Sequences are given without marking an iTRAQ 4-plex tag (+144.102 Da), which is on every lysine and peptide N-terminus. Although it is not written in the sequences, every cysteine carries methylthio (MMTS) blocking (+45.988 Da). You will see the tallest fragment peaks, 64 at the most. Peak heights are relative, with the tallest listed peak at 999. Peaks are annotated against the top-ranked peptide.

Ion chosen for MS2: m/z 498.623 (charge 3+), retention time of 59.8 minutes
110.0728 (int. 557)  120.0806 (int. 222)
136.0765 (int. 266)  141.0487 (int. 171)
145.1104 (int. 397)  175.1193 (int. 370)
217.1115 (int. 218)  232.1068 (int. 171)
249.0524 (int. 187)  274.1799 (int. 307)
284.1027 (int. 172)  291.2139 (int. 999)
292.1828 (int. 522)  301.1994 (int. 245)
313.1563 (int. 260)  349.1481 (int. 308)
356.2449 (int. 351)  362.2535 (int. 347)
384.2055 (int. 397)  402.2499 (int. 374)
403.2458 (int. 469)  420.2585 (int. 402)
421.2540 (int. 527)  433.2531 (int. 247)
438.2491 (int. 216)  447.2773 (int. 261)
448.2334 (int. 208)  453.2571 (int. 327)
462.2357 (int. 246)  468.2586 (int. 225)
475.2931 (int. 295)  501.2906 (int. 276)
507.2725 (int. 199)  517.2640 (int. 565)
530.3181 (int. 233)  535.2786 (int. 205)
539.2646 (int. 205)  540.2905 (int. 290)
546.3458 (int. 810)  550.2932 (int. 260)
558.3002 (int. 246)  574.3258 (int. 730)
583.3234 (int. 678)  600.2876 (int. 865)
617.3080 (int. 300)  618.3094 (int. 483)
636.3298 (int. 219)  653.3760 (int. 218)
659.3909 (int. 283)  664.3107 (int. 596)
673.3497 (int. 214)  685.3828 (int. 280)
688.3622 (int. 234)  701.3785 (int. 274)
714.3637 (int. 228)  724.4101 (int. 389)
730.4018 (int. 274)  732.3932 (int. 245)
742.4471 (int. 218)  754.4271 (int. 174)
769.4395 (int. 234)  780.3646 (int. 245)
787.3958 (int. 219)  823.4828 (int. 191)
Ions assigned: y1+ +R 175.12, y4+ +HLD 540.29, y5+ +L 653.38, y6+ +A 724.41, y7+ +V 823.48, b7++ 421.25, a3+ 447.28, Imm-H 110.07, cleaved tag 145.11
Call: RSSVPVALHLDR
Estimated probability: 90%
Also possible: nothing close
Mods: only the fixed ones
Calculated mass: 1492.8596 Da
Bond coverage: 5 of 11
From protein: Fructose-bisphosphate aldolase (DN052_07805, A0A2W1KP96)
Residues: 72-83
Observed mass: 1492.847 Da
Order not fixed by the main ion series: R1-P5, H9-D11

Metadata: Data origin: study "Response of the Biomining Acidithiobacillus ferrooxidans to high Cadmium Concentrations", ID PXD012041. Species: Acidithiobacillus ferrooxidans ATCC 53993. The sample: strain: ATCC 53993; material: cells; itraq mix: control (114), adapted to 100 mM CdSO4 (115), 60 min shock in 75 mM CdSO4 (116). Cleaved with trypsin. The data come from TripleTOF 5600.